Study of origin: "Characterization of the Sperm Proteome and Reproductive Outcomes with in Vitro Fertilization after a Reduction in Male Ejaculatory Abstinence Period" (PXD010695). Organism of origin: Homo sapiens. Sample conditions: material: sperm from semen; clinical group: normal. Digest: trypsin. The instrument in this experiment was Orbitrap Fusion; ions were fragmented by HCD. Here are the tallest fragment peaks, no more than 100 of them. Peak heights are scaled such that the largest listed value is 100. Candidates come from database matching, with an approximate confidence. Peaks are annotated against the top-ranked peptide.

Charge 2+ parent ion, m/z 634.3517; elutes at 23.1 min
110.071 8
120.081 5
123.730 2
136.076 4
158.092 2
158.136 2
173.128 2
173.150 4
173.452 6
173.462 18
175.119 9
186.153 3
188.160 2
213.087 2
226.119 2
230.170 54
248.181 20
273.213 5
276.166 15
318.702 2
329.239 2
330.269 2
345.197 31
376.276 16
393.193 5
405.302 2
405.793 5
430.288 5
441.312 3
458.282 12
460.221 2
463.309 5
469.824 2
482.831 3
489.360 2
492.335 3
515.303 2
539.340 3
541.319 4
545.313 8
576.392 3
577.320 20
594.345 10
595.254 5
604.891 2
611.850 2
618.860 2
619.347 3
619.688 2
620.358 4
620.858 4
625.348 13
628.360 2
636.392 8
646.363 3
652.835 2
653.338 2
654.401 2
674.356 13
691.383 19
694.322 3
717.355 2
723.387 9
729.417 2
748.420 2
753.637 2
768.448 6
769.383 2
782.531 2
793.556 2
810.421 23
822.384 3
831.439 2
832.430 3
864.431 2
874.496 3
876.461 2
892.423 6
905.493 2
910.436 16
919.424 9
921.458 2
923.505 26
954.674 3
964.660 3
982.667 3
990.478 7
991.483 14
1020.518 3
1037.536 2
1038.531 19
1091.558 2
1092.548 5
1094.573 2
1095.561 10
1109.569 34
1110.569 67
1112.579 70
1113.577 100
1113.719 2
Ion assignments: 230.170 intact tag, 376.276 y1+, 430.288 b2+, 463.309 y2+, 545.313 b3+, 577.320 y3-NH3+, 594.345 y3+, 625.348 parent-H2O++, 646.363 a4+, 674.356 b4+, 723.387 y4+, 864.431 a6+, 892.423 b6+
Leading candidate: (+229.16)-ISDEMSK(+229.16)
Certainty: very likely
Modifications: a TMT 6/10/11-plex tag on the N-terminus and a TMT 6/10/11-plex tag on K7
Calculated mass: 1266.6895 Da
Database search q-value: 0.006
Residues whose order the peaks leave open: I1-S2